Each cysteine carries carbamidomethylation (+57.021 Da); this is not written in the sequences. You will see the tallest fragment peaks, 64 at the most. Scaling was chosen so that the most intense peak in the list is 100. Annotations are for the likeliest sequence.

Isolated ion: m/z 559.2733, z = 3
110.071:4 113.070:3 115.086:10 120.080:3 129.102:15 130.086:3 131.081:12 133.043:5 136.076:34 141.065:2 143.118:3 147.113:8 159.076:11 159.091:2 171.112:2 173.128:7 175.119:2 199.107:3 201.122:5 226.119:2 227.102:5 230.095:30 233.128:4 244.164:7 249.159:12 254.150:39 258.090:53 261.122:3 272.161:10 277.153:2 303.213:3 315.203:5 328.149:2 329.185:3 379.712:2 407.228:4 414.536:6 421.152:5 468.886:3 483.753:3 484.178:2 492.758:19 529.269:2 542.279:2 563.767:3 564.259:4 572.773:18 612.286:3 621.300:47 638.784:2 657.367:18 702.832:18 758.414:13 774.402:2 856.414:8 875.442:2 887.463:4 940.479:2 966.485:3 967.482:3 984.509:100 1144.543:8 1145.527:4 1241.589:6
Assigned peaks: 147.113 [y1 +K] | 303.213 [y2 +R] | 657.367 [y5 +PQE] | 329.185 [y5^2+] | 758.414 [y6 +T] | 379.712 [y6^2+] | 887.463 [y7 +E] | 984.509 [y8 +P] | 492.758 [y8^2+] | 1144.543 [y9 +C] | 572.773 [y9^2+] | 1241.589 [y10 +P] | 621.300 [y10^2+] | 702.832 [y11^2+ +Y] | 159.076 [b2 +AS] | 272.161 [b3 +L] | 129.102 [y1-18] | 130.086 [y1-17] | 967.482 [y8-17] | 483.753 [y8-18^2+] | 563.767 [y9-18^2+] | 564.259 [y9-17^2+] | 141.065 [b2-18] | 254.150 [b3-18] | 131.081 [a2] | 244.164 [a3] | 171.112 [internal TP-28] | 173.128 [internal SL-28] | 199.107 [internal TP] | 201.122 [internal SL] | 226.119 [internal PQ] | 227.102 [internal PE] | 230.095 [internal PC-28] | 233.128 [internal YP-28] | 249.159 [internal LY-28] | 258.090 [internal PC] | 261.122 [internal YP] | 277.153 [internal LY] | 328.149 [internal PET] | 421.152 [internal YPC] | 133.043 [imm. C(cam)] | 136.076 [imm. Y]
Proposed peptides:
  ASLYPCPETPQERK	high
Modified residues: only the fixed ones
Molecular formula: C72H114N20O24S
Theoretical neutral mass: 1674.8036 Da
Backbone bonds with an ion: 10 of 13
Neutral mass: 1674.798 Da
Residues the ladder does not order: A1-S2, P10-E12

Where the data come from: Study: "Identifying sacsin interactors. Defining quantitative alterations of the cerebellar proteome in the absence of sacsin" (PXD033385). Species listed for the study: Homo sapiens and Mus musculus. Sample details: strain: C57BL/6; material: cerebellum; genotype: wild type; extract: whole tissue lysate (8 M urea); method: Orbitrap Exploris 480. Proteolysis: trypsin. The fragments were produced by HCD.